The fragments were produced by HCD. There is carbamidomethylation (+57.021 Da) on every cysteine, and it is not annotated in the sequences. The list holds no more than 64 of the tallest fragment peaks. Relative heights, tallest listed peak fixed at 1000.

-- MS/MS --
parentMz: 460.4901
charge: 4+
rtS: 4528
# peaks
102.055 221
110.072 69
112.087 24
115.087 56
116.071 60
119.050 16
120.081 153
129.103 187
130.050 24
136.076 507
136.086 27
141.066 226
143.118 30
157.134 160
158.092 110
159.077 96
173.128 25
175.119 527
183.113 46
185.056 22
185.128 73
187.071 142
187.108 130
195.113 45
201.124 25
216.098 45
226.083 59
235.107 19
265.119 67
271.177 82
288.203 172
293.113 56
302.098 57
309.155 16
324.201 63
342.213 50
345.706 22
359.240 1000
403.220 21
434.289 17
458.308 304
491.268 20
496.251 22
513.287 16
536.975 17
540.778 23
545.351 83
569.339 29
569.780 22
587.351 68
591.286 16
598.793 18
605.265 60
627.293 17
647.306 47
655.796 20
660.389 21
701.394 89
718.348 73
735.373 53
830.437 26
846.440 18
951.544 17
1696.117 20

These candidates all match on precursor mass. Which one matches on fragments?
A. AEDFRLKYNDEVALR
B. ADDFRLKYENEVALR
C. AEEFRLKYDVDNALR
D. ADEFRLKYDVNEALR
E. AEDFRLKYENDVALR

Candidate B. Matched b and y ions per candidate: 5 for A, 14 for B, 3 for C, 6 for D and 4 for E.

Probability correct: 99%
Ions assigned:
102.055,immonium E
112.087,immonium R-NH3
120.081,immonium F
136.076,immonium Y
157.134,int(AL-CO)
158.092,y(1)-NH3
159.077,a(2)
175.119,y(1)
185.128,int(AL)
187.071,b(2)
265.119,int(YE-CO)
271.177,y(2)-NH3
288.203,y(2)
293.113,int(YE)
302.098,b(3)
342.213,y(3)-NH3
359.240,y(3)
458.308,y(4)
496.251,b(8)-H2O(2+)
513.287,y(12)(3+)
569.339,y(5)-H2O
569.780,b(9)(2+)
587.351,y(5)
605.265,b(5)
701.394,y(6)
718.348,b(6)
830.437,y(7)
846.440,b(7)